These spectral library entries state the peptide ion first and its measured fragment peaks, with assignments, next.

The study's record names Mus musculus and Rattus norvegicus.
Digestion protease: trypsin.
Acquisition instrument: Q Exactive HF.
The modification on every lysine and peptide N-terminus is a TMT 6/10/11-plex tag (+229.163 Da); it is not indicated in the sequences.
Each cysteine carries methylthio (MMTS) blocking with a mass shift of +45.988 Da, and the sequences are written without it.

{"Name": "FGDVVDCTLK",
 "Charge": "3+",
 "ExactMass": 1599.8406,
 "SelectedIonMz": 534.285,
 "peak_mz": [120.080, 122.009, 175.118, 187.143, 215.102, 230.169, 235.091, 237.034, 268.092, 286.101, 336.693, 349.240, 359.246, 369.176, 374.214, 375.270, 376.273, 377.237, 434.258, 451.285, 477.300, 489.357, 548.282, 549.284, 590.404, 620.359, 641.416, 647.351, 648.352, 672.377, 719.422, 735.369, 739.402, 747.418, 854.428, 862.446, 906.599, 931.470, 1011.444, 1094.481],
 "h": [4, 7, 3, 5, 8, 37, 3, 4, 2, 2, 3, 4, 2, 2, 3, 4, 71, 7, 7, 3, 9, 40, 5, 100, 14, 4, 3, 3, 64, 7, 2, 5, 8, 13, 10, 25, 3, 4, 3, 5],
 "ion": ["immonium F", "", "", "", "internal DV", "intact tag", "", "", "", "", "", "a_1", "y_1-NH3", "", "", "", "y_1", "b_1", "b_2", "", "", "y_2", "", "b_3", "y_3", "a_4", "", "", "b_4", "", "a_5", "", "y_4", "b_5", "y_5", "b_6", "", "", "b_7", "b_8-H2O"]}
Probability correct: 99%